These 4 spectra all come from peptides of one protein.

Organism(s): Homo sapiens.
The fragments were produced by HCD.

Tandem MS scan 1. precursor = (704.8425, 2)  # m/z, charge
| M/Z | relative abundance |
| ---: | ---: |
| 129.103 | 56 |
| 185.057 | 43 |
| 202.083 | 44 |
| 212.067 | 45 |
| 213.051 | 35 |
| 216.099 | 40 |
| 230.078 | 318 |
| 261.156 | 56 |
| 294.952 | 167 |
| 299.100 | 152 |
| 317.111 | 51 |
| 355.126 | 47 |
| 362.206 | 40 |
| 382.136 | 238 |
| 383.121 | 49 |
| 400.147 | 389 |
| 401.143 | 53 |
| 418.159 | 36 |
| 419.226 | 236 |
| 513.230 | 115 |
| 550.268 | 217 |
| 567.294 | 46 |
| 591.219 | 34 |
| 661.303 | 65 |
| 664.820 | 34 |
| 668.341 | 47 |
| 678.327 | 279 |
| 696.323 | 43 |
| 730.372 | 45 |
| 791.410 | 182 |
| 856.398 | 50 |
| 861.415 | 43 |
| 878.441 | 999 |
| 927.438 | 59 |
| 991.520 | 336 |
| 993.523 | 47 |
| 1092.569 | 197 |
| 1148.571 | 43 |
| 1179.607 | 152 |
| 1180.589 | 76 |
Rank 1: DNSTISLQMGTNK
Chance of being right: 99%
Labelled peaks: 261.156: y(2), 362.206: y(3), 419.226: y(4), 550.268: y(5), 678.327: y(6), 791.410: y(7), 878.441: y(8), 991.520: y(9), 1092.569: y(10), 1179.607: y(11), 230.078: b(2), 317.111: b(3), 418.159: b(4), 129.103: y(1)-H2O, 661.303: y(6)-NH3, 861.415: y(8)-NH3, 212.067: b(2)-H2O, 213.051: b(2)-NH3, 299.100: b(3)-H2O, 400.147: b(4)-H2O, 513.230: b(5)-H2O, 202.083: a(2), 696.323: prec-NH3++, 216.099: int TN

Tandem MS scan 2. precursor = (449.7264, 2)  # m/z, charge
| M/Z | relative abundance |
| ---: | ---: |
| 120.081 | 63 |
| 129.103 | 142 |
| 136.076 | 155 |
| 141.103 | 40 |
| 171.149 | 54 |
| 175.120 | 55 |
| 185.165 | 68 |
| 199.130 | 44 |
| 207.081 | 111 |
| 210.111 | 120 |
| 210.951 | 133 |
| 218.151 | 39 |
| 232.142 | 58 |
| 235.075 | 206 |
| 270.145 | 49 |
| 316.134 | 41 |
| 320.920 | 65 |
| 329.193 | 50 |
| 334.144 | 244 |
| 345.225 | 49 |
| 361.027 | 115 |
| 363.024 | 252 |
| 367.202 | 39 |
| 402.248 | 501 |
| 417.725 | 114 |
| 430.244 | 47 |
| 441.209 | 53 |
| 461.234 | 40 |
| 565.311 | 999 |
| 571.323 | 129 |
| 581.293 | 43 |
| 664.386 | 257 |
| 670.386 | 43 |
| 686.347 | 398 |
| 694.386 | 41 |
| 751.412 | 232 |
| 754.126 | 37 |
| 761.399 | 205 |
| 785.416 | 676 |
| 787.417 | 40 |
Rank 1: M(+15.99)SVYGLGR
Chance of being right: 99%
Labelled peaks: 175.120: y(1), 232.142: y(2), 345.225: y(3), 402.248: y(4), 565.311: y(5), 664.386: y(6), 751.412: y(7), 235.075: b(2), 334.144: b(3), 367.202: y(7)-H2O++, 270.145: b(3)-CH4SO, 316.134: b(3)-H2O, 207.081: a(2), 417.725: prec-CH4SO++, 136.076: imm Y

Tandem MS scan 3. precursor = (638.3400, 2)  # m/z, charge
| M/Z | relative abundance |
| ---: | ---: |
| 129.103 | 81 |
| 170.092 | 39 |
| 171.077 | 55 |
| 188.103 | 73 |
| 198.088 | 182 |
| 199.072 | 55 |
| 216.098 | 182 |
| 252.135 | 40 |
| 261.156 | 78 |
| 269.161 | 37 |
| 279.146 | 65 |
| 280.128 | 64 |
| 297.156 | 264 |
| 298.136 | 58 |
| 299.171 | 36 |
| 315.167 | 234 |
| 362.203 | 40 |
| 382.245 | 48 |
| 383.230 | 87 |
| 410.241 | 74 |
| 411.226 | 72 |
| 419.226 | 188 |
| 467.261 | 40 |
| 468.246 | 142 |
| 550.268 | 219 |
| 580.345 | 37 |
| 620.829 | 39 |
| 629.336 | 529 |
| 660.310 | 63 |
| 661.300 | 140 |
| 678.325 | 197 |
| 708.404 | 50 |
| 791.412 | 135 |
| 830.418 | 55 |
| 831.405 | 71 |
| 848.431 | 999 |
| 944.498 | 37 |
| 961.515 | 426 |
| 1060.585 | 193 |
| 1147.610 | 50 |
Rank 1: QSVIGLQMGTNK
Chance of being right: 99%
Labelled peaks: 261.156: y(2), 362.203: y(3), 419.226: y(4), 550.268: y(5), 678.325: y(6), 791.412: y(7), 848.431: y(8), 961.515: y(9), 1060.585: y(10), 1147.610: y(11), 216.098: b(2), 315.167: b(3), 129.103: y(1)-H2O, 660.310: y(6)-H2O, 661.300: y(6)-NH3, 830.418: y(8)-H2O, 831.405: y(8)-NH3, 944.498: y(9)-NH3, 198.088: b(2)-H2O, 199.072: b(2)-NH3, 297.156: b(3)-H2O, 410.241: b(4)-H2O, 411.226: b(4)-NH3, 467.261: b(5)-H2O, 468.246: b(5)-NH3, 580.345: b(6)-H2O, 708.404: b(7)-H2O, 188.103: a(2), 629.336: prec-H2O++, 299.171: int GLQ

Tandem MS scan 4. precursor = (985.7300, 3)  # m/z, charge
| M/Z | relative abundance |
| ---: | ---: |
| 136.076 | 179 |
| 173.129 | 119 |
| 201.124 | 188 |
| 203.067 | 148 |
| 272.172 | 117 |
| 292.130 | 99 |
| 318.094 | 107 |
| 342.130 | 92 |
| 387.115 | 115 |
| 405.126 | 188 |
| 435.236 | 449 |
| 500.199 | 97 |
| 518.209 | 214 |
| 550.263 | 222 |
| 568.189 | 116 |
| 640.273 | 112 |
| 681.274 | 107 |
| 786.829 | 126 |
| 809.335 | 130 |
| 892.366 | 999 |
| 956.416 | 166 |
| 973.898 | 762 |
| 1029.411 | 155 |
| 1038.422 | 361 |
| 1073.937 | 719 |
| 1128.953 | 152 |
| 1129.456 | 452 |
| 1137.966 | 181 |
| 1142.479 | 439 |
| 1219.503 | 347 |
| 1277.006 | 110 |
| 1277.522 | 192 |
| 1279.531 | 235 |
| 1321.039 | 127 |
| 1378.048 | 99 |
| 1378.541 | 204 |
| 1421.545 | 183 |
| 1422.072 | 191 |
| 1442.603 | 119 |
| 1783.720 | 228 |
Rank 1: ISDSDYQAEYPDEYHGEYQDDYPR
Chance of being right: 90%
Labelled peaks: 272.172: y(2), 435.236: y(3), 550.263: y(4), 956.416: y(7), 1142.479: y(9), 1279.531: y(10), 640.273: y(10)++, 1442.603: y(11), 1783.720: y(14), 892.366: y(14)++, 973.898: y(15)++, 1038.422: y(16)++, 1073.937: y(17)++, 1137.966: y(18)++, 1219.503: y(19)++, 1277.006: y(20)++, 1378.048: y(22)++, 201.124: b(2), 518.209: b(5), 681.274: b(6), 809.335: b(7), 1029.411: y(16)-H2O++, 1128.953: y(18)-H2O++, 1129.456: y(18)-NH3++, 500.199: b(5)-H2O, 173.129: a(2), 203.067: int SD, 292.130: int YQ, 318.094: int DSD, 342.130: int PDE, 405.126: int SDSD, 136.076: imm Y, 1378.541: y(22)++ iso1

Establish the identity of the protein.
Calponin-3 (CNN3, Q15417).

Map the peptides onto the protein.
QSVIGLQMGTNK (161-172), DNSTISLQMGTNK (239-251), MSVYGLGR (258-265), ISDSDYQAEYPDEYHGEYQDDYPR (295-318).

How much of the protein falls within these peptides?
57 of 329 residues covered (17%).